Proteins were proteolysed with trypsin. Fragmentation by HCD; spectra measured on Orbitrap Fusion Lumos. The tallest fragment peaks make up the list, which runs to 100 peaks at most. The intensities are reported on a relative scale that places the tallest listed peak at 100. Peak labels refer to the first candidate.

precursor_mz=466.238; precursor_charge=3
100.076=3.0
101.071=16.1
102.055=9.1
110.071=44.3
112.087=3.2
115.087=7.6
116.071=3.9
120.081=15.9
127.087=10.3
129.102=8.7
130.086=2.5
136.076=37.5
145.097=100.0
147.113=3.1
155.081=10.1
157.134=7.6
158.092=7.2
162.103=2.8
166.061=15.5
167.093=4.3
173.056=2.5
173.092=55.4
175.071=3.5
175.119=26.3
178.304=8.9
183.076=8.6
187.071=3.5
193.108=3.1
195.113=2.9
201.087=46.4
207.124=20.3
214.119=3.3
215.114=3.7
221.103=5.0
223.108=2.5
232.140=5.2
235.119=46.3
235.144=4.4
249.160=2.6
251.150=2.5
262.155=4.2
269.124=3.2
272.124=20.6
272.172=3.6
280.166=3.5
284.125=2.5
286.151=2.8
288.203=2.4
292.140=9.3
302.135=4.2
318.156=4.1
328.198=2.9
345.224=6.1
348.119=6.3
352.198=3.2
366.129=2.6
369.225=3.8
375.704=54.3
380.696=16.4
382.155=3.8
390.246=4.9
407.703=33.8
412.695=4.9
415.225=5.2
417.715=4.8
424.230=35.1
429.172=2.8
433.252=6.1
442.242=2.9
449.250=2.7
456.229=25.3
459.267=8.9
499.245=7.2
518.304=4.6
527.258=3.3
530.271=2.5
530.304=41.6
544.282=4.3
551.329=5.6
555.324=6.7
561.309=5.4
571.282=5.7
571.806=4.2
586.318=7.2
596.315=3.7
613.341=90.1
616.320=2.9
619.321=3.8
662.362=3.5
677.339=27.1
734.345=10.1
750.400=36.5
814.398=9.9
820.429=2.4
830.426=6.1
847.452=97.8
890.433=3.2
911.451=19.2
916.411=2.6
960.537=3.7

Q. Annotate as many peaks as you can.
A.
* 175.119 = y1+
* 232.140 = y2+
* 345.224 = y3+
* 459.267 = y4+
* 530.304 = y5+
* 677.339 = y6+
* 814.398 = y7+
* 407.703 = y7++
* 911.451 = y8+
* 456.229 = y8++
* 173.092 = b2+
* 302.135 = b3+
* 158.092 = y1-NH3+
* 215.114 = y2-NH3+
* 328.198 = y3-NH3+
* 442.242 = y4-NH3+
* 613.341 = y6-CH4SO+
* 750.400 = y7-CH4SO+
* 375.704 = y7-CH4SO++
* 847.452 = y8-CH4SO+
* 424.230 = y8-CH4SO++
* 960.537 = y9-CH4SO+
* 155.081 = b2-H2O+
* 284.125 = b3-H2O+
* 145.097 = a2+
* 272.124 = int. AEA
* 382.155 = int. PHM(ox)
* 102.055 = immonium E
* 110.071 = immonium H
* 112.087 = immonium R-NH3

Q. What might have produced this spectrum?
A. TAEALPHM(ox)ANLGR, probability 0.99

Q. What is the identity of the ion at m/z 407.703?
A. At m/z 407.703: y7++, corresponding to the last 7 residues (HMANLGR), charge 2+.